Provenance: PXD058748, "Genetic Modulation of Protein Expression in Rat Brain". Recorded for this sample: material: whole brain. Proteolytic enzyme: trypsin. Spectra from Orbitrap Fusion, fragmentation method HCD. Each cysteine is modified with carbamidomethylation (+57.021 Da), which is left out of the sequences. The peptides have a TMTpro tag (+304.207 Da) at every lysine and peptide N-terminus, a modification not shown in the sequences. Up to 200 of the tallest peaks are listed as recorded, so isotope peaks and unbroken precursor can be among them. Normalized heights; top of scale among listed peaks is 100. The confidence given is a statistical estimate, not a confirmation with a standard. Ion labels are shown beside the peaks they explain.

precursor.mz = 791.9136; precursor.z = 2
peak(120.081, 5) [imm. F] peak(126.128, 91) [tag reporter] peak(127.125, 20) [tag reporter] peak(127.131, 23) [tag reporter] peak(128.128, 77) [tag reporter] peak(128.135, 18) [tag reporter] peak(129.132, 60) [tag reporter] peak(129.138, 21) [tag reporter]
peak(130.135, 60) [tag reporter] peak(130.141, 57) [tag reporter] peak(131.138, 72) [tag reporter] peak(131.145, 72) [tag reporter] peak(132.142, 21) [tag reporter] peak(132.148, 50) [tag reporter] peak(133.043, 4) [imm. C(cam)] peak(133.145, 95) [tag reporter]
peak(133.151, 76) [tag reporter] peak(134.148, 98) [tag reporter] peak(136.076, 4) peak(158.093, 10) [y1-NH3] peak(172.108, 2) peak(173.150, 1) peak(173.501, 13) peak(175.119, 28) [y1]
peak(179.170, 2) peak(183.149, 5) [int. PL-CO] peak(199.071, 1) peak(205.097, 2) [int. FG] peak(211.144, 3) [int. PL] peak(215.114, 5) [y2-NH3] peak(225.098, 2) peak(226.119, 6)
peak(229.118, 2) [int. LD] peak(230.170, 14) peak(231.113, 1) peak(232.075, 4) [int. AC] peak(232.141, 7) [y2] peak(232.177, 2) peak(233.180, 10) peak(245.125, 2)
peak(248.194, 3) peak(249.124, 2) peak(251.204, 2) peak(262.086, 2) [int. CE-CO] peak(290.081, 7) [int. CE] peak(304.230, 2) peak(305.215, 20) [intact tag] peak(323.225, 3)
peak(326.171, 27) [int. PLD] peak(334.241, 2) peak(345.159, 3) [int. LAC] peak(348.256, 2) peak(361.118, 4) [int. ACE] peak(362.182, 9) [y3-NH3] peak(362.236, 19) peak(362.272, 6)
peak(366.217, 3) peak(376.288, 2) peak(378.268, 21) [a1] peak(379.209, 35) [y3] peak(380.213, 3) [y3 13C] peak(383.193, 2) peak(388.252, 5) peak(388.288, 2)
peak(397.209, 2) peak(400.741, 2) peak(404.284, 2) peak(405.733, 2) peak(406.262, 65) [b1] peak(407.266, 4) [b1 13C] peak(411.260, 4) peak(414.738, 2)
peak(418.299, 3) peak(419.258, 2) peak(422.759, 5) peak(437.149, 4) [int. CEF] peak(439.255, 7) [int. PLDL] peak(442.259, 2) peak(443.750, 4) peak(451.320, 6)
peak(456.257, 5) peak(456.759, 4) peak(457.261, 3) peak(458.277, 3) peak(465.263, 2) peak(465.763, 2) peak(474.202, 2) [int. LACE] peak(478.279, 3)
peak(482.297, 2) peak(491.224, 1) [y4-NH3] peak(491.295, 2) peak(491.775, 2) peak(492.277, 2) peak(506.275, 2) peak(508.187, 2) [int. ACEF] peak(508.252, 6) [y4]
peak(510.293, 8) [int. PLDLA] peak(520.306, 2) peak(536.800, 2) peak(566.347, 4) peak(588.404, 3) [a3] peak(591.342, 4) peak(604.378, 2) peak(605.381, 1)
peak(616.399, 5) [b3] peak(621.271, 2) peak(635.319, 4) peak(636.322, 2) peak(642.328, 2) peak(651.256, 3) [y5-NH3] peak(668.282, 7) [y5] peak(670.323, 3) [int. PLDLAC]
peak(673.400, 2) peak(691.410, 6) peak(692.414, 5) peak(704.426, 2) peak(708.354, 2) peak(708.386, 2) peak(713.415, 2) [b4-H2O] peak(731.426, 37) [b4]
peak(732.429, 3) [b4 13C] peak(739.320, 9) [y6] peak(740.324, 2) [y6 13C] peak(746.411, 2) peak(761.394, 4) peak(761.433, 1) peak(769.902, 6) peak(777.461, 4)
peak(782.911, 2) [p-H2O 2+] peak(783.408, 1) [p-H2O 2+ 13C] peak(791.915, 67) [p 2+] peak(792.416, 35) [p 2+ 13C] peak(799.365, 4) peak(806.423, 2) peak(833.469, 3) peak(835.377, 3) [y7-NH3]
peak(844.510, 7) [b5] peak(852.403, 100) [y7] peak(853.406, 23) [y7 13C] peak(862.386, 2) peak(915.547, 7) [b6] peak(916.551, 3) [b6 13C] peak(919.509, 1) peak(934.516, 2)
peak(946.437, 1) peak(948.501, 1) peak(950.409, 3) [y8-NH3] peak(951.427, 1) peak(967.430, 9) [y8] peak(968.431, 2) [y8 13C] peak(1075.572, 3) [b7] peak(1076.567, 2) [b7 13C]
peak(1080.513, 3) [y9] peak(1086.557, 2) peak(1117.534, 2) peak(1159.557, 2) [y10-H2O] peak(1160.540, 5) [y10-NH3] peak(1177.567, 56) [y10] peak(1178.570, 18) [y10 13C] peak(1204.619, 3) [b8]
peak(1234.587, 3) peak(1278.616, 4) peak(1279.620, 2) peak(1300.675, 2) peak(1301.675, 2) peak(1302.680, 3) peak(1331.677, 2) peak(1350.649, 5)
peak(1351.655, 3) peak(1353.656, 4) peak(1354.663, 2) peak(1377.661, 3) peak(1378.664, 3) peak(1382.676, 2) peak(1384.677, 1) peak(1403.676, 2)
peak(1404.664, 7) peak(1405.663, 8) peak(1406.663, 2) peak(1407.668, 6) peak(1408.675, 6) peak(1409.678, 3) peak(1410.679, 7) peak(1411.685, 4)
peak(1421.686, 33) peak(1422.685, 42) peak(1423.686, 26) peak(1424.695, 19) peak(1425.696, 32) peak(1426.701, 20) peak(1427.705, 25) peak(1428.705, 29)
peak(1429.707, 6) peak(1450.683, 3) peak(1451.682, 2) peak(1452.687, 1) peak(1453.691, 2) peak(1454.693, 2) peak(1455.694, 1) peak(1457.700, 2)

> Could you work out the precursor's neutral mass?
1581.813 Da [(m/z − 1.00728) × 2].

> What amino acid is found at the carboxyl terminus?
Arginine (R).

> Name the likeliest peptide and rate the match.
TPLDLACEFGR
Match probability: 99%
Other possibilities: n/a

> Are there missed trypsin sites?
There are none.

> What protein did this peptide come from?
Caskin-1 (Caskin1, Q8VHK2), residues 150 to 160; it is shared, with other genes numbering 1.

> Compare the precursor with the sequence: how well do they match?
The expected m/z is 791.9146, making the error -1.2 ppm.